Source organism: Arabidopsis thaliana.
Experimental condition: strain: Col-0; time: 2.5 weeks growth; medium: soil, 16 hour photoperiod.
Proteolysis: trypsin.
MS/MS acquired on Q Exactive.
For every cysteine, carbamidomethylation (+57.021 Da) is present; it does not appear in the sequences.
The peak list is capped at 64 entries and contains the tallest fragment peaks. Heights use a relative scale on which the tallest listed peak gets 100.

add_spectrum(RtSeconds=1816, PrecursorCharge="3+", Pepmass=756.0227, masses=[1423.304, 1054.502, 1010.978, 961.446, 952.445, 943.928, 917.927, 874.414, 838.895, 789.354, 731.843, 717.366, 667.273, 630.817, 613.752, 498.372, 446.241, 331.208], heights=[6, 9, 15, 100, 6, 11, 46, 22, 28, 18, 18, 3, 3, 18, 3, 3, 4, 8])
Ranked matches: {"ASSVSSAVDSDSLVEDRDDVGR": "near certain"}
Molecular formula: C89H148N28O41
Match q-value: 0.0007
Organism: Arabidopsis thaliana
Measured neutral mass: 2265.046 Da
Order not fixed by the main ion series: A1-S2, V4-S5, S10-D11, S12-V14, E15-D16, R17-D18, V20-R22
Fragment ions:
- 331.21: y3
- 446.24: y4
- 717.37: y6
- 961.45: y8
- 630.82: y11^2
- 731.84: y13^2
- 789.35: y14^2
- 838.90: y15^2
- 874.41: y16^2
- 917.93: y17^2
- 1010.98: y19^2
- 1054.50: y20^2
- 952.45: y18-H2O^2